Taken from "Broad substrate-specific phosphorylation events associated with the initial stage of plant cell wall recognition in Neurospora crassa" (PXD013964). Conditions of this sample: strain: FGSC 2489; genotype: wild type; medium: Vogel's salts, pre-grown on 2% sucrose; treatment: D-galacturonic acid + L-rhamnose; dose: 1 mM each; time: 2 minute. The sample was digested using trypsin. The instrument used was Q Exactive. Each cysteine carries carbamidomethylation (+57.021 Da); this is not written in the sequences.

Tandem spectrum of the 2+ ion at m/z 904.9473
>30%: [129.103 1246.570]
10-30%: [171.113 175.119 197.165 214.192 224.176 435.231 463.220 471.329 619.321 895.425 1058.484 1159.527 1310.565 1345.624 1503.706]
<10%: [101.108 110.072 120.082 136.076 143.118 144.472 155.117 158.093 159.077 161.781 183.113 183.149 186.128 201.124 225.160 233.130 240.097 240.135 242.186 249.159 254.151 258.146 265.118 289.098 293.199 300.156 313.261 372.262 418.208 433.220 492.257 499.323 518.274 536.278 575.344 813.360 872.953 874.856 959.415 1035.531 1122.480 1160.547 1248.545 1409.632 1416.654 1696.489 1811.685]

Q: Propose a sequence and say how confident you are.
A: KISAVSTYFETM(+15.99)PYR - 98%

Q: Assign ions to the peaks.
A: 101.108 -> a1 | 120.082 -> F immonium | 136.076 -> Y immonium | 158.093 -> y1-NH3 | 175.119 -> y1 | 214.192 -> a2 | 224.176 -> b2-H2O | 225.160 -> b2-NH3 | 242.186 -> b2 | 418.208 -> y3-NH3 | 435.231 -> y3 | 471.329 -> a5 | 499.323 -> b5 | 895.425 -> y7-CH4SO | 959.415 -> y7 | 1058.484 -> y8-CH4SO | 1122.480 -> y8 | 1246.570 -> y10-CH4SO | 1310.565 -> y10 | 1409.632 -> y11 | 1503.706 -> y13-CH4SO